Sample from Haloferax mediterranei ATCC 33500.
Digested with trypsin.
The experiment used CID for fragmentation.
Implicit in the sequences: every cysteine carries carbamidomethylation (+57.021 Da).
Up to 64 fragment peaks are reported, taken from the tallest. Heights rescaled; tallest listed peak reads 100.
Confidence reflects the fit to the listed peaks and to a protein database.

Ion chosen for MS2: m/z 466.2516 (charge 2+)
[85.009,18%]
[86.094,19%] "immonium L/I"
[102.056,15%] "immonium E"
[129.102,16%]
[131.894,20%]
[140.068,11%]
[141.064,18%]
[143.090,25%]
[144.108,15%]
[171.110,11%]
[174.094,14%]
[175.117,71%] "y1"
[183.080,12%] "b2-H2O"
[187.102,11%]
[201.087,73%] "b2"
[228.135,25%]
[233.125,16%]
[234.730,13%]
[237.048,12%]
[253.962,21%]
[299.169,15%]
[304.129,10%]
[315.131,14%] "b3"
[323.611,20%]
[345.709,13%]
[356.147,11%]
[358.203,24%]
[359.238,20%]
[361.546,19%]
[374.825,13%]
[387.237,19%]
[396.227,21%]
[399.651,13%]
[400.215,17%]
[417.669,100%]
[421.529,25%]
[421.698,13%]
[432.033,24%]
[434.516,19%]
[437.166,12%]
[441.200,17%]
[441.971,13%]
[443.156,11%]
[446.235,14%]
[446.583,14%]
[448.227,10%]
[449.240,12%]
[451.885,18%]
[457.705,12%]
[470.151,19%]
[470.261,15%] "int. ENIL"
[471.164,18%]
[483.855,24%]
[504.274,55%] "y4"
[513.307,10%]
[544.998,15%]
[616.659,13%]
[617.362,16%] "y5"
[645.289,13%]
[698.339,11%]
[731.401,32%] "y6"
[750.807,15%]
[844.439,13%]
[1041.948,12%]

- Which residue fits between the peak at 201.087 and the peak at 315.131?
  The observed gap, 114.044, agrees with the residue mass of asparagine (N), 114.043.

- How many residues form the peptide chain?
  A total of 8 residues.

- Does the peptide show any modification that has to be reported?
  No modifications to list.

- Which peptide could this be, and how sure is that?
  AENILESR
Estimated confidence: high, 90%
Also possible: none